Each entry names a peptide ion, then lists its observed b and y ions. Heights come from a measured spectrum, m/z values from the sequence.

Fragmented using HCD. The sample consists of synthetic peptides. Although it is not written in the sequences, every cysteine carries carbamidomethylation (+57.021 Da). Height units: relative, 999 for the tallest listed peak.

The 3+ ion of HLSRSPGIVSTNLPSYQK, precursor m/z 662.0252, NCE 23
#1 147.113 ... 90 y_1
#2 251.150 ... 334 b_2
#3 275.171 ... 136 y_2
#4 368.198 ... 41 b_7^2+
#5 368.205 ... 41 y_6^2+
#6 424.741 ... 415 b_8^2+
#7 474.275 ... 891 b_9^2+
#8 517.791 ... 358 b_10^2+
#9 519.267 ... 46 y_9^2+
#10 568.315 ... 212 b_11^2+
#11 568.801 ... 249 y_10^2+
#12 622.320 ... 914 y_5
#13 625.336 ... 535 b_12^2+
#14 625.343 ... 535 y_11^2+
#15 681.878 ... 999 b_13^2+
#16 735.404 ... 209 y_6
#17 773.920 ... 46 b_15^2+
#18 848.474 ... 234 b_8
#19 849.446 ... 372 y_7
#20 855.452 ... 88 b_16^2+
#21 867.463 ... 698 y_16^2+
#22 919.481 ... 148 b_17^2+
#23 924.005 ... 432 y_17^2+
#24 947.542 ... 178 b_9
#25 950.494 ... 237 y_8
#26 1034.574 ... 30 b_10
#27 1037.526 ... 431 y_9
#28 1136.595 ... 110 y_10

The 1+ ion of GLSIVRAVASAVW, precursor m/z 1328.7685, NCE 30
#1 258.145 ... 119 b_3
#2 371.229 ... 189 b_4
#3 470.297 ... 163 b_5
#4 626.398 ... 690 b_6
#5 697.436 ... 197 b_7
#6 796.504 ... 232 b_8
#7 867.541 ... 239 b_9
#8 954.573 ... 206 b_10
#9 1025.610 ... 450 b_11
#10 1124.679 ... 999 b_12

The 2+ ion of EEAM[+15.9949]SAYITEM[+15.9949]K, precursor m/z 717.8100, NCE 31
#1 147.113 ... 112 y_1
#2 259.092 ... 352 b_2
#3 294.148 ... 574 y_2
#4 330.130 ... 238 b_3
#5 400.697 ... 16 y_6^2+
#6 423.191 ... 213 y_3
#7 477.165 ... 63 b_4
#8 524.238 ... 999 y_4
#9 553.249 ... 87 y_9^2+
#10 588.767 ... 33 y_10^2+
#11 637.323 ... 559 y_5
#12 653.289 ... 26 y_11^2+
#13 798.297 ... 37 b_7
#14 800.386 ... 790 y_6
#15 871.423 ... 387 y_7
#16 958.455 ... 852 y_8
#17 1105.490 ... 166 y_9
#18 1176.527 ... 141 y_10

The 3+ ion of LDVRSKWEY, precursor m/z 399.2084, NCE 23
#1 182.081 ... 42 y_1
#2 229.118 ... 32 b_2
#3 242.648 ... 2 b_4^2+
#4 311.124 ... 5 y_2
#5 350.211 ... 1 b_6^2+
#6 434.719 ... 8 y_6^2+
#7 443.251 ... 8 b_7^2+
#8 484.253 ... 256 y_7^2+
#9 497.203 ... 4 y_3
#10 507.772 ... 43 b_8^2+
#11 541.767 ... 999 y_8^2+
#12 699.415 ... 4 b_6
#13 712.330 ... 4 y_5
#14 868.431 ... 2 y_6

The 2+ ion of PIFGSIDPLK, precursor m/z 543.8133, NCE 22
#1 147.113 ... 38 y_1
#2 211.144 ... 481 b_2
#3 260.197 ... 7 y_2
#4 357.250 ... 303 y_3
#5 358.213 ... 95 b_3
#6 415.234 ... 22 b_4
#7 438.745 ... 19 y_8^2+
#8 472.277 ... 19 y_4
#9 495.287 ... 16 y_9^2+
#10 502.266 ... 14 b_5
#11 585.361 ... 20 y_5
#12 615.350 ... 9 b_6
#13 672.393 ... 43 y_6
#14 729.414 ... 193 y_7
#15 730.377 ... 246 b_7
#16 876.483 ... 999 y_8
#17 940.514 ... 33 b_9
#18 989.567 ... 72 y_9

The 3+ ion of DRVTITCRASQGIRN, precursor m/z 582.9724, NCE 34
#1 133.061 ... 999 y_1
#2 272.135 ... 278 b_2
#3 289.162 ... 79 y_2
#4 371.204 ... 27 b_3
#5 459.267 ... 84 y_4
#6 472.251 ... 85 b_4
#7 501.761 ... 99 b_8^2+
#8 531.267 ... 76 y_9^2+
#9 537.280 ... 31 b_9^2+
#10 580.796 ... 57 b_10^2+
#11 581.791 ... 144 y_10^2+
#12 585.336 ... 121 b_5
#13 587.326 ... 99 y_5
#14 638.333 ... 128 y_11^2+
#15 644.825 ... 84 b_11^2+
#16 673.336 ... 254 b_12^2+
#17 674.358 ... 195 y_6
#18 686.383 ... 135 b_6
#19 688.857 ... 224 y_12^2+
#20 729.878 ... 194 b_13^2+
#21 738.391 ... 308 y_13^2+
#22 745.395 ... 180 y_7
#23 816.442 ... 40 y_14^2+

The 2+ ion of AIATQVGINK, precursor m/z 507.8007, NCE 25
#1 147.113 ... 26 y_1
#2 185.128 ... 472 b_2
#3 256.166 ... 107 b_3
#4 261.156 ... 100 y_2
#5 329.698 ... 22 y_6^2+
#6 357.213 ... 43 b_4
#7 374.240 ... 32 y_3
#8 380.222 ... 29 y_7^2+
#9 415.740 ... 75 y_8^2+
#10 431.261 ... 167 y_4
#11 472.282 ... 22 y_9^2+
#12 485.272 ... 23 b_5
#13 530.330 ... 144 y_5
#14 584.340 ... 24 b_6
#15 641.362 ... 50 b_7
#16 658.388 ... 122 y_6
#17 754.446 ... 11 b_8
#18 759.436 ... 308 y_7
#19 830.473 ... 999 y_8
#20 868.489 ... 3 b_9
#21 943.557 ... 7 y_9

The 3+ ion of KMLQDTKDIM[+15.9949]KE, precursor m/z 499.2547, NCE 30
#1 148.060 ... 192 y_1
#2 260.143 ... 52 b_2
#3 276.155 ... 161 y_2
#4 390.202 ... 90 y_6^2+
#5 423.191 ... 67 y_3
#6 423.231 ... 36 b_7^2+
#7 440.726 ... 999 y_7^2+
#8 480.745 ... 83 b_8^2+
#9 498.239 ... 46 y_8^2+
#10 501.285 ... 12 b_4
#11 536.275 ... 87 y_4
#12 537.287 ... 61 b_9^2+
#13 562.269 ... 93 y_9^2+
#14 610.804 ... 68 b_10^2+
#15 616.312 ... 434 b_5
#16 618.811 ... 364 y_10^2+
#17 651.302 ... 278 y_5
#18 674.852 ... 76 b_11^2+
#19 684.331 ... 485 y_11^2+
#20 717.360 ... 50 b_6
#21 779.397 ... 47 y_6
#22 845.455 ... 17 b_7
#23 880.444 ... 18 y_7
#24 960.482 ... 11 b_8
#25 995.471 ... 53 y_8
#26 1123.530 ... 20 y_9

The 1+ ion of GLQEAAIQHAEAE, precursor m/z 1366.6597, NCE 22
#1 556.236 ... 470 y_5
#2 570.288 ... 107 b_6
#3 683.372 ... 142 b_7
#4 684.295 ... 611 y_6
#5 797.379 ... 243 y_7
#6 811.431 ... 194 b_8
#7 868.416 ... 180 y_8
#8 939.453 ... 111 y_9
#9 948.490 ... 635 b_9
#10 1019.527 ... 838 b_10
#11 1148.569 ... 740 b_11
#12 1219.607 ... 999 b_12

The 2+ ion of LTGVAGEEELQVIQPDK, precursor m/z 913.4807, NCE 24
#1 147.113 ... 27 y_1
#2 215.139 ... 61 b_2
#3 262.140 ... 17 y_2
#4 272.160 ... 55 b_3
#5 359.193 ... 999 y_3
#6 371.229 ... 200 b_4
#7 442.266 ... 167 b_5
#8 487.251 ... 491 y_4
#9 499.287 ... 37 b_6
#10 600.335 ... 243 y_5
#11 628.330 ... 95 b_7
#12 699.404 ... 183 y_6
#13 728.370 ... 44 y_13^2+
#14 757.373 ... 74 b_8
#15 777.904 ... 35 y_14^2+
#16 806.415 ... 121 y_15^2+
#17 827.462 ... 175 y_7
#18 856.939 ... 66 y_16^2+
#19 886.415 ... 85 b_9
#20 940.546 ... 131 y_8
#21 999.499 ... 86 b_10
#22 1069.589 ... 134 y_9
#23 1127.558 ... 92 b_11
#24 1198.631 ... 209 y_10
#25 1226.626 ... 164 b_12
#26 1327.674 ... 79 y_11
#27 1339.710 ... 198 b_13
#28 1384.695 ... 378 y_12
#29 1455.733 ... 312 y_13
#30 1467.769 ... 224 b_14
#31 1611.822 ... 17 y_15

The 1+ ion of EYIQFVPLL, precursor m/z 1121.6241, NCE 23
#1 245.186 ... 17 y_2
#2 293.113 ... 27 b_2
#3 342.239 ... 181 y_3
#4 406.197 ... 36 b_3
#5 441.307 ... 88 y_4
#6 534.256 ... 102 b_4
#7 588.376 ... 11 y_5
#8 681.324 ... 505 b_5
#9 716.434 ... 24 y_6
#10 780.393 ... 999 b_6
#11 829.518 ... 10 y_7
#12 990.529 ... 518 b_8

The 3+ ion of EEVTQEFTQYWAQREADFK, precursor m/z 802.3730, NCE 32
#1 147.113 ... 388 y_1
#2 259.092 ... 802 b_2
#3 294.181 ... 999 y_2
#4 358.161 ... 108 b_3
#5 409.208 ... 90 y_3
#6 575.786 ... 88 y_9^2+
#7 657.317 ... 243 y_10^2+
#8 765.389 ... 118 y_6
#9 771.870 ... 344 y_12^2+
#10 845.405 ... 574 y_13^2+
#11 909.926 ... 601 y_14^2+
#12 964.485 ... 230 y_8
#13 973.955 ... 229 y_15^2+
#14 1024.479 ... 637 y_16^2+
#15 1074.013 ... 219 y_17^2+
#16 1150.564 ... 493 y_9
#17 1313.627 ... 242 y_10
#18 1542.734 ... 104 y_12

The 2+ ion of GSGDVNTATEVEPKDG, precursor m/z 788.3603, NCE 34
#1 145.061 ... 126 b_2
#2 202.082 ... 27 b_3
#3 317.109 ... 340 b_4
#4 319.161 ... 204 y_3
#5 416.214 ... 999 y_4
#6 545.257 ... 109 y_5
#7 631.268 ... 27 b_7
#8 644.325 ... 69 y_6
#9 702.305 ... 13 b_8
#10 773.368 ... 59 y_7
#11 874.415 ... 119 y_8
#12 932.396 ... 7 b_10
#13 945.452 ... 113 y_9
#14 1046.500 ... 97 y_10
#15 1160.543 ... 162 y_11
#16 1259.611 ... 23 y_12